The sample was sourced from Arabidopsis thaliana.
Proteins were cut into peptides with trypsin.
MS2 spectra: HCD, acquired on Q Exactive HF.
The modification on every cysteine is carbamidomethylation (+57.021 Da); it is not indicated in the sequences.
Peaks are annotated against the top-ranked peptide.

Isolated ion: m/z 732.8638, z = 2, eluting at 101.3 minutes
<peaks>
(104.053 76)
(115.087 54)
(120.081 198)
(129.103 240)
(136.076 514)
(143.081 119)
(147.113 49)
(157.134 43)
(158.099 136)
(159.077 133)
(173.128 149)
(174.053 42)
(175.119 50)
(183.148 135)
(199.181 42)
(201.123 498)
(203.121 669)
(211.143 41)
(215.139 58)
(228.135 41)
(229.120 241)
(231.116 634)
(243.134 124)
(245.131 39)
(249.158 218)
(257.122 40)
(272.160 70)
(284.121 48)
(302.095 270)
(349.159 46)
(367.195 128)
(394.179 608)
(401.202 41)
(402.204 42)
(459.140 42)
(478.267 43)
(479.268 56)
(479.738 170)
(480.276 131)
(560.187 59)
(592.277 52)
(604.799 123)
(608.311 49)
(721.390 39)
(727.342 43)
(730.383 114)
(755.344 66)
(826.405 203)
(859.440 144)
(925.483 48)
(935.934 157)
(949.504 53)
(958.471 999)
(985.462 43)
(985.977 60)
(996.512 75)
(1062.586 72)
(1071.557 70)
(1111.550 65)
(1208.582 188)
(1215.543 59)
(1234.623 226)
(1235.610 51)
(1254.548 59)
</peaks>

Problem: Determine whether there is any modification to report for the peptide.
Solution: No modification to report.

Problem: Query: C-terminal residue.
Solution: The residue is lysine (K).

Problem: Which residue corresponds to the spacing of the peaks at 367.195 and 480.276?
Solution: gap=113.081; residue=leucine or isoleucine (L/I); residue mass=113.084

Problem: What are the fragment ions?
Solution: 104.053: immonium M, 129.103: y1-H2O, 136.076: immonium Y, 147.113: y1, 183.148: LP-CO internal, 203.121: a2, 211.143: LP internal, 231.116: b2, 367.195: y3, 394.179: b3, 479.738: y8²⁺, 480.276: y4, 592.277: PMSYL internal, 730.383: y6, 755.344: PMSYLY internal, 958.471: y8, 985.462: b8, 1071.557: y9, 1234.623: y10

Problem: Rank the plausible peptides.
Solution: MVYLPMSYLYGK - 0.99